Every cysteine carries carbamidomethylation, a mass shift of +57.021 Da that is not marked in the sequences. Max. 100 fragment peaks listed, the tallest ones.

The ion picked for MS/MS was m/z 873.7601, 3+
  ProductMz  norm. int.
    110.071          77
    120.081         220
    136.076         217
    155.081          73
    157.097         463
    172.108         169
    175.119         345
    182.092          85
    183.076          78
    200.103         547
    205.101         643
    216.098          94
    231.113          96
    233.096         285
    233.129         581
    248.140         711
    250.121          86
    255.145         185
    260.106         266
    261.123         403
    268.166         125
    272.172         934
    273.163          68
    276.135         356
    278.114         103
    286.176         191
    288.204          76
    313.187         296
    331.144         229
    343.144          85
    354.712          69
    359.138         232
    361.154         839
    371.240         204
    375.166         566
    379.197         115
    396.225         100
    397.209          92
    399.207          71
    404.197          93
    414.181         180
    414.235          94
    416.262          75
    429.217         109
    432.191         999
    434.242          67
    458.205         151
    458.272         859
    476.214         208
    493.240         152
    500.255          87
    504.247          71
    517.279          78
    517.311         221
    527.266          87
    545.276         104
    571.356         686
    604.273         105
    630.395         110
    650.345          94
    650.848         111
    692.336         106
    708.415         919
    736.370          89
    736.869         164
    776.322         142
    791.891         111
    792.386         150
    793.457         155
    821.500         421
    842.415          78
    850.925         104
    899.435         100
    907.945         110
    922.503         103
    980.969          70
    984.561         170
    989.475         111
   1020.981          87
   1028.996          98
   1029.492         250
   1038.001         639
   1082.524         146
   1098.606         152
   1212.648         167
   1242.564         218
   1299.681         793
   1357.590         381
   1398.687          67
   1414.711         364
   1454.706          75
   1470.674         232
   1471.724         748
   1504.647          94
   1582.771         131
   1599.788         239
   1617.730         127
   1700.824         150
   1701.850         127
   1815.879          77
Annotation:
mz,ion
175.119,y1
272.172,y2
371.240,y3
458.272,y4
571.356,y5
708.415,y6
354.712,y6^2
821.500,y7
984.561,y8
1098.606,y9
1212.648,y10
1299.681,y11
650.345,y11^2
1414.711,y12
1471.724,y13
736.370,y13^2
1599.788,y14
1700.824,y15
850.925,y15^2
907.945,y16^2
989.475,y17^2
1038.001,y18^2
233.096,b2
361.154,b3
432.191,b4
545.276,b5
255.145,y2-NH3
1454.706,y13-NH3
1582.771,y14-NH3
791.891,y14-NH3^2
842.415,y15-NH3^2
899.435,y16-NH3^2
980.969,y17-NH3^2
1028.996,y18-H2O^2
1029.492,y18-NH3^2
343.144,b3-H2O
414.181,b4-H2O
527.266,b5-H2O
1504.647,b14-NH3
205.101,a2
404.197,a4
517.279,a5
172.108,QA-CO internal
200.103,QA internal
216.098,NT internal
233.129,PY-CO internal
260.106,MQ internal
261.123,PY internal
278.114,YN internal
313.187,QAL internal
331.144,MQA internal
375.166,PYN internal
476.214,PYNT internal
604.273,PYNTQ internal
110.071,imm. H
136.076,imm. Y
650.848,y11^2+i
792.386,y14-NH3^2+i
Interpretation: TMQALPYNTQGN(+0.98)SNNYLHLSVPR 0.98
Mods: deamidation on N12 | Molecular formula: C113H175N33O37S | Calculated monoisotopic mass: 2618.2547 Da | Backbone bonds with an ion: 21 of 22 | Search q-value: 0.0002 | From protein: Complement C3 (C3, Q2UVX4) | Residues: 438-460 | Taxon: Bos taurus | Observed mass: 2618.258 Da

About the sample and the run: Sampled organism(s): Homo sapiens. The sample: strain: TC-71; material: extracellular vesicles from cell culture medium; health: Ewing sarcoma; medium: IMDM with 10% vesicle-depleted fetal bovine serum; time: 24 h conditioning; extract: RIPA lysate, tryptic digest. Enzymatic digestion was performed using trypsin. Source instrument: Q Exactive.